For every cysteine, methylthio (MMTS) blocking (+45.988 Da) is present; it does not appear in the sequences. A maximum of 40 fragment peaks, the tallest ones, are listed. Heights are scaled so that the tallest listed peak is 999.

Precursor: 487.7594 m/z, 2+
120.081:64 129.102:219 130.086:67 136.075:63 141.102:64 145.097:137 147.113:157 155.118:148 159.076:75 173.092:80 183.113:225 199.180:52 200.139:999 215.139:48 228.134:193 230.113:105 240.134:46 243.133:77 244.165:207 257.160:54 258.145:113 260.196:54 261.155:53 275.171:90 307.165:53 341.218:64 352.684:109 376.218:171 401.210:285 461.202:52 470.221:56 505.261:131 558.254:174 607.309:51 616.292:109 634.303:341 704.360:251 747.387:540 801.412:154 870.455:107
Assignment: NLLEETQK
Probability: 99%
Formula: C41H71N11O16
Calculated monoisotopic mass: 973.5080 Da
Error: -3.9 ppm
Backbone bonds with an ion: 6 of 7
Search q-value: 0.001
Order not shown by the fragments: N1-L2
Labelled peaks:
| m/z | ion |
|---|---|
| 129.102 | y1-H2O |
| 130.086 | y1-NH3 |
| 147.113 | y1 |
| 200.139 | a2 |
| 215.139 | internal LE-CO |
| 228.134 | b2 |
| 230.113 | internal TQ |
| 243.133 | internal LE |
| 257.160 | y2-H2O |
| 258.145 | y2-NH3 |
| 275.171 | y2 |
| 341.218 | b3 |
| 376.218 | y3 |
| 505.261 | y4 |
| 616.292 | y5-H2O |
| 634.303 | y5 |
| 747.387 | y6 |

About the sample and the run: Sample organism: Marchantia polymorpha. Protease used: trypsin. MS instrument: Orbitrap Exploris 480 | fragmentation: HCD.